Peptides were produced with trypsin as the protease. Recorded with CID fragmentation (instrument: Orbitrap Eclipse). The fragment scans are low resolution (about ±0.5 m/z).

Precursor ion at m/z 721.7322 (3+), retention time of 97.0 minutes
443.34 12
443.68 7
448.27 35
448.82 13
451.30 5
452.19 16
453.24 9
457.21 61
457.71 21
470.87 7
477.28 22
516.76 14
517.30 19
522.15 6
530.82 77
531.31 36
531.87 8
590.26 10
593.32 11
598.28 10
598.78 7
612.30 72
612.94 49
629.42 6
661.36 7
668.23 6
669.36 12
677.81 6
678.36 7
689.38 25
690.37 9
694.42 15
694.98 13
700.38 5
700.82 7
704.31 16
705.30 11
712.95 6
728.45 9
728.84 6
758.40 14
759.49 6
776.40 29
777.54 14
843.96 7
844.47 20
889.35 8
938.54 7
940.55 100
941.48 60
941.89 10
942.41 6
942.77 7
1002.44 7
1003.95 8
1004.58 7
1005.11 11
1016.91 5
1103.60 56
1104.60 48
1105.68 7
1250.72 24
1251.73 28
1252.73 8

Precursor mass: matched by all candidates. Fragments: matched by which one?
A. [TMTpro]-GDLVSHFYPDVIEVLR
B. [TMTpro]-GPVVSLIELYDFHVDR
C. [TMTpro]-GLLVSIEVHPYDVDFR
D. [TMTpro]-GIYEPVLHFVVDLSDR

Answer: A, [TMTpro]-GDLVSHFYPDVIEVLR. The matched b and y ions number 18 for A, 0 for B, 4 for C and 2 for D.

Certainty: very strong, 99%
Ions assigned:
m/z 457.21: b6^2
m/z 470.87: y8^2
m/z 477.28: b2
m/z 530.82: b7^2
m/z 590.26: b3
m/z 612.30: b8^2
m/z 629.42: y5
m/z 689.38: b4
m/z 690.37: b4+i
m/z 694.42: y11^2
m/z 728.45: y6
m/z 728.84: y12-H2O^2
m/z 758.40: b5-H2O
m/z 759.49: b5-H2O+i
m/z 776.40: b5
m/z 777.54: b5+i
m/z 843.96: y14^2
m/z 938.54: b14^2
m/z 940.55: y8
m/z 941.48: y8+i
m/z 1103.60: y9
m/z 1104.60: y9+i
m/z 1250.72: y10